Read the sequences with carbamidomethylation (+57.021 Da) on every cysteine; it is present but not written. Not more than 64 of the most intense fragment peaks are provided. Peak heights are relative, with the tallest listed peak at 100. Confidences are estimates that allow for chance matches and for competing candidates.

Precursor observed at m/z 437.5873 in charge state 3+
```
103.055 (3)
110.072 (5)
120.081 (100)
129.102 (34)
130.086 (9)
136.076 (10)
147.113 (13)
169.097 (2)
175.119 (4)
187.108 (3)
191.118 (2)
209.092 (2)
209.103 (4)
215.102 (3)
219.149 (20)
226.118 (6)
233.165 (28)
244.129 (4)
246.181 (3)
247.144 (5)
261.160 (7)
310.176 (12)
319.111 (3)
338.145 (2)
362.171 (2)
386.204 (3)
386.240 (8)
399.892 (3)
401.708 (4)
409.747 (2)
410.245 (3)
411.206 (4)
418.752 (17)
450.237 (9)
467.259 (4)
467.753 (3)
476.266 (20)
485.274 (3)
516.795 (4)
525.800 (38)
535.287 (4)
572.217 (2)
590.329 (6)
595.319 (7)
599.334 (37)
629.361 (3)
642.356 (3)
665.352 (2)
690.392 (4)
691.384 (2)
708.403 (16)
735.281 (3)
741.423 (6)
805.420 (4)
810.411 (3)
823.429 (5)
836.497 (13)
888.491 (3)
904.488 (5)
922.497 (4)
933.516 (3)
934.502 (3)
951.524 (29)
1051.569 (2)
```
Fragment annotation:
147.113: y1 +K
310.176: y2 +Y
595.319: y4 +RE
708.403: y5 +I
836.497: y6 +K
418.752: y6(2+)
951.524: y7 +D
476.266: y7(2+)
525.800: y8(2+) +V
599.334: y9(2+) +F
399.892: y9(3+)
261.160: b2 +LF
129.102: y1-H2O
130.086: y1-NH3
690.392: y5-H2O
409.747: y6-H2O(2+)
933.516: y7-H2O
934.502: y7-NH3
467.259: y7-H2O(2+)
467.753: y7-NH3(2+)
516.795: y8-H2O(2+)
590.329: y9-H2O(2+)
233.165: a2
187.108: internal VD-CO
215.102: internal VD
219.149: internal FV-CO
244.129: internal DK
247.144: internal FV
362.171: internal FVD
120.081: Imm-F
136.076: Imm-Y
Best hit: LFVDKIREYK - 0.99
Modified residues: none
Calculated monoisotopic mass: 1309.7394 Da
Mass error: +0.5 ppm
Share of listed intensity explained: 79%
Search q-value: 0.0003
Protein's organism: Homo sapiens

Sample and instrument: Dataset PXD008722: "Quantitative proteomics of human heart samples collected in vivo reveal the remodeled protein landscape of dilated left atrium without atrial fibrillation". The sample material stems from Homo sapiens. Sample details: material: right atrium biopsy; clinical group: mitral valve regurgitation; fraction: 6. The proteins had been digested by trypsin. MS/MS on Q Exactive, fragmentation by HCD.